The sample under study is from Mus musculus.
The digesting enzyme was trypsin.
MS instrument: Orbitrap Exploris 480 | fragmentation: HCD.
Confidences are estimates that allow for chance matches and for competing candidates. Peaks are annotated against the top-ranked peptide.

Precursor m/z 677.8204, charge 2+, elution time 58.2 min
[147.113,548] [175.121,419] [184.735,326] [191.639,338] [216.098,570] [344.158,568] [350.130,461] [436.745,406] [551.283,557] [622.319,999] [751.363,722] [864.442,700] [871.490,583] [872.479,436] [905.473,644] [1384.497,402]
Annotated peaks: 147.113 y1+ +K; 551.283 y4+ +FEQ; 622.319 y5+ +A; 751.363 y6+ +E; 864.442 y7+ +L; 216.098 b2+ +TN; 344.158 b3+ +Q
Possible sequences:
#1 TNQM(ox)LEAFEQK (0.99)
PTMs: oxidation on M4
Theoretical neutral mass: 1353.6235 Da
Bond coverage: 7 of 10
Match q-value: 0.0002
Species: Mus musculus
Order not fixed by the main ion series: T1-N2, F8-Q10